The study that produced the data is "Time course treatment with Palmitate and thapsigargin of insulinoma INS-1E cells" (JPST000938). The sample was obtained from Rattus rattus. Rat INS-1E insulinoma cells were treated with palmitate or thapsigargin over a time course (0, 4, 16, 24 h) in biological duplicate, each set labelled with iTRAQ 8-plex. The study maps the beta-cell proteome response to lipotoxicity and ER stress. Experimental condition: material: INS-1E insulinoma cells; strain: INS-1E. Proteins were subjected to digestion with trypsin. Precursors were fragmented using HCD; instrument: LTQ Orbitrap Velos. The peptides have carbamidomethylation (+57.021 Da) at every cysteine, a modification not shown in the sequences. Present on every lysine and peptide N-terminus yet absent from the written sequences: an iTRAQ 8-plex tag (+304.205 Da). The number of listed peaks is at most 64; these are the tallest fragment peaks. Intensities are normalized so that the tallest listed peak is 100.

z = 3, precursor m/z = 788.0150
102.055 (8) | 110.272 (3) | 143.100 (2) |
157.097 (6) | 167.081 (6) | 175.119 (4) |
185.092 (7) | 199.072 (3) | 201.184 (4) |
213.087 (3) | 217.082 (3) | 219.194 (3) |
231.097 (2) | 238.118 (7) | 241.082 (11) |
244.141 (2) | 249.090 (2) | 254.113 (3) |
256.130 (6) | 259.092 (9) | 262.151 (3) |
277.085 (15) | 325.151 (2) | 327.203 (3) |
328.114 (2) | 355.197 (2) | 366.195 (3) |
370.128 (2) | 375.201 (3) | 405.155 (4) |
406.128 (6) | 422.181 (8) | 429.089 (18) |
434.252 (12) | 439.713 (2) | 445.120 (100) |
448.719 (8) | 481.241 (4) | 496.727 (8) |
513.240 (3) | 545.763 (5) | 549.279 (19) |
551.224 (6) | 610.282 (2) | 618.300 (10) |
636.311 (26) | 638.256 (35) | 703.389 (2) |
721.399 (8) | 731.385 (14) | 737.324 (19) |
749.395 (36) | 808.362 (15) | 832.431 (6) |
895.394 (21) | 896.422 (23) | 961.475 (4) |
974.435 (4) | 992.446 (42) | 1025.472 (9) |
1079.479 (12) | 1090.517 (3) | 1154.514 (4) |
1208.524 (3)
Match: EDSIM(ox)EEESPSAVSECSR
P(correct): 0.99
Mods: oxidation on M5
Calculated mass: 2361.0255 Da
Order taken from the database: M5-E6
Fragment matches:
992.446  y9
749.395  b4
638.256  y5
636.311  b3
895.394  y8
737.324  y6
549.279  b2
808.362  y7
277.085  M(ox)E internal
731.385  b4-H2O
434.252  b1
1079.479  y10
241.082  EE-H2O internal
618.300  b3-H2O
1025.472  b6
259.092  EE internal
102.055  imm. E
496.727  y9²⁺
721.399  a4
422.181  y3
185.092  SP internal
238.118  PSA-H2O internal
832.431  b5-CH4SO
157.097  SP-CO internal
167.081  SP-H2O internal
551.224  y4
256.130  PSA internal
406.128  M(ox)EE internal
1154.514  b7
175.119  y1
961.475  b6-CH4SO
974.435  y9-H2O
405.155  y3-NH3
1208.524  y11
199.072  ES-H2O internal
217.082  ES internal
1090.517  b7-CH4SO
262.151  y2
355.197  PSAV internal
231.097  EE-CO internal
244.141  y2-H2O
249.090  M(ox)E-CO internal